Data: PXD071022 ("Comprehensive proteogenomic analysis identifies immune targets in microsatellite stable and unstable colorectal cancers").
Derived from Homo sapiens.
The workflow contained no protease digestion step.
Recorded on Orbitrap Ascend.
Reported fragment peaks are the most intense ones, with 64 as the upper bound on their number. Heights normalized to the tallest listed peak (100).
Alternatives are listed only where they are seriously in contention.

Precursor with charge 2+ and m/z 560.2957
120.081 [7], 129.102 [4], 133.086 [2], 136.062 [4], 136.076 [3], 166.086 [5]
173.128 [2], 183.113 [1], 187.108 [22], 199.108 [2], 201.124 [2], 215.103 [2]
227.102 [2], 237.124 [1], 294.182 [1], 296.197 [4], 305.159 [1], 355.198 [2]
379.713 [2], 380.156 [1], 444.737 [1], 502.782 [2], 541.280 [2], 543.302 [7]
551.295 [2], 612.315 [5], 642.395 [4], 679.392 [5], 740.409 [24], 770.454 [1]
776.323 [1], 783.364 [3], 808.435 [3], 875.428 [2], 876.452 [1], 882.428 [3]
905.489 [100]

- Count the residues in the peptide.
  9 residues long.

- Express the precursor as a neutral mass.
  Taking the proton mass 1.00728 off the m/z and then multiplying by 2 gives 1118.577 Da.

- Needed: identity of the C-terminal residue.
  F (phenylalanine).

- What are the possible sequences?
  DVPEKWAKF (99%)

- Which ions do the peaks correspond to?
  120.081 (immonium F) | 166.086 (y1) | 187.108 (a2) | 199.108 (internal PE-CO) | 215.103 (b2) | 227.102 (internal PE) | 294.182 (y2) | 355.198 (internal PEK) | 444.737 (y7-NH3++) | 502.782 (y8++) | 541.280 (internal PEKW) | 551.295 (y4) | 612.315 (internal PEKWA) | 679.392 (y5) | 740.409 (internal PEKWAK) | 808.435 (y6) | 905.489 (y7)

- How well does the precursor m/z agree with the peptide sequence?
  The theoretical value, m/z 560.2953, yields a relative error of +0.7 ppm.

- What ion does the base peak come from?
  The ion y7 accounts for m/z 905.489: the last 7 residues (PEKWAKF), charge 1+.